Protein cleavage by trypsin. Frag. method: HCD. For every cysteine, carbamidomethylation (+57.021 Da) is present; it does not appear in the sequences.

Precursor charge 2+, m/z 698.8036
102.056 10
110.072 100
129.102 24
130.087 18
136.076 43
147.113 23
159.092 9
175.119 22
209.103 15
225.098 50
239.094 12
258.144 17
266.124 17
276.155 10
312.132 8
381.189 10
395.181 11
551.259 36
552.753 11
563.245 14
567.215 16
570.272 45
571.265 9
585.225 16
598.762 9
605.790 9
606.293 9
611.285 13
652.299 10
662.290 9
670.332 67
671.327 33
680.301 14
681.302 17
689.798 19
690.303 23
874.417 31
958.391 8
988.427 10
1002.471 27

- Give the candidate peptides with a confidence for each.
  EAAHQEEYYEK
Assignment confidence: 0.99

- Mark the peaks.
  102.06 = a1; 110.07 = Imm-H; 129.10 = y1-H2O; 130.09 = y1-NH3; 136.08 = Imm-Y; 147.11 = y1; 258.14 = y2-H2O; 276.16 = y2; 563.25 = y8++; 598.76 = y9++; 689.80 = p-H2O++; 690.30 = p-H2O++ iso1; 958.39 = b8; 988.43 = y7

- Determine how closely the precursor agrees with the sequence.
  The mass error is -1.2 ppm, as the calculated m/z is 698.8044.

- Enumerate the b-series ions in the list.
  b8.

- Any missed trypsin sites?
  Zero.